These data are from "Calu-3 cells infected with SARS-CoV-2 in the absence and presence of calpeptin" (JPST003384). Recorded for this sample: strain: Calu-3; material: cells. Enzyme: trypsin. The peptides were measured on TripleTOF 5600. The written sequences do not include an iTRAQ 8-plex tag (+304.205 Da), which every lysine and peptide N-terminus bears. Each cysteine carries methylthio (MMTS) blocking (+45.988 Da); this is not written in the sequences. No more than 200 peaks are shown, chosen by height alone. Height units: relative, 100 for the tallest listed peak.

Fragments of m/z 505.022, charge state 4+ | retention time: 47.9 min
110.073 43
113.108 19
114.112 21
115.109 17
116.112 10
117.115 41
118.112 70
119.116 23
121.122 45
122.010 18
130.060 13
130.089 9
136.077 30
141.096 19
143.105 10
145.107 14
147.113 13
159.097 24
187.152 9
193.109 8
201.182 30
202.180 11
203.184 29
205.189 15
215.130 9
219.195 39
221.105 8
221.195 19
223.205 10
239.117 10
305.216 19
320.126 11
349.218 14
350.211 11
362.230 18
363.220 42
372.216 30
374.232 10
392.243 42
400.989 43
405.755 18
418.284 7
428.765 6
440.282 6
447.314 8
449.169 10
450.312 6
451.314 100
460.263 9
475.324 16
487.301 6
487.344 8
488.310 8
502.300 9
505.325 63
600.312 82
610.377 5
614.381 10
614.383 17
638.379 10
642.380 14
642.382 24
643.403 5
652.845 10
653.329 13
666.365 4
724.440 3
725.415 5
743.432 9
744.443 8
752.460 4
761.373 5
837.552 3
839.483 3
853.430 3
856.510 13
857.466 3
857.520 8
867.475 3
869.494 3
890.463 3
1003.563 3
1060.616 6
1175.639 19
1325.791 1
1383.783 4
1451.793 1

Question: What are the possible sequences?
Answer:
#1 SLHTLFGDELCK - 0.99

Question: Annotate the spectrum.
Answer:
ion	m/z
imm. H	110.073
reporter	113.108
reporter	114.112
reporter	115.109
reporter	116.112
reporter	117.115
reporter	118.112
reporter	119.116
reporter	121.122
b4-18^2+	363.220
b4^2+	372.216
b1	392.243
b5^2+	428.765
y1	451.314
b6^2+	502.300
y2	600.312
a3	614.383
b3	642.382
b9^2+	652.845
b4-18	725.415
b4	743.432
b5	856.510
b5 isotope	857.520
b6	1003.563
b7	1060.616
b8	1175.639

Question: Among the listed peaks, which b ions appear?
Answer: b1, b3, b4, b5, b6, b7, b8 and b9.